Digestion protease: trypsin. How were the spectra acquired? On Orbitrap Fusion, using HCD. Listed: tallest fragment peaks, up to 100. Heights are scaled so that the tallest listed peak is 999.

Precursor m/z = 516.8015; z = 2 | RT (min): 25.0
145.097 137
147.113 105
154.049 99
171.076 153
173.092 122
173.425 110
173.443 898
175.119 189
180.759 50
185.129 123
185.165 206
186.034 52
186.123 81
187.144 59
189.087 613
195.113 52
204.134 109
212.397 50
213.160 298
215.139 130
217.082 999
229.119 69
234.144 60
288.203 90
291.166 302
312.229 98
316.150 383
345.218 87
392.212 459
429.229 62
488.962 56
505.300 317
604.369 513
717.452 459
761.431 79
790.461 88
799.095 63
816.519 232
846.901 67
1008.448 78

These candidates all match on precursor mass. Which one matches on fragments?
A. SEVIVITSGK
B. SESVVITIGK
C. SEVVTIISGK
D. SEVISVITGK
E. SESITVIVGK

Best fit: A

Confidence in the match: 99%
Peak annotations: 147.113 -> y(1), 204.134 -> y(2), 291.166 -> y(3), 392.212 -> y(4), 505.300 -> y(5), 604.369 -> y(6), 717.452 -> y(7), 816.519 -> y(8), 217.082 -> b(2), 316.150 -> b(3), 429.229 -> b(4), 186.123 -> y(2)-H2O, 189.087 -> a(2), 185.165 -> int. VI-CO, 187.144 -> int. IT-CO, 213.160 -> int. VI, 215.139 -> int. IT, 229.119 -> int. EV, 312.229 -> int. VIV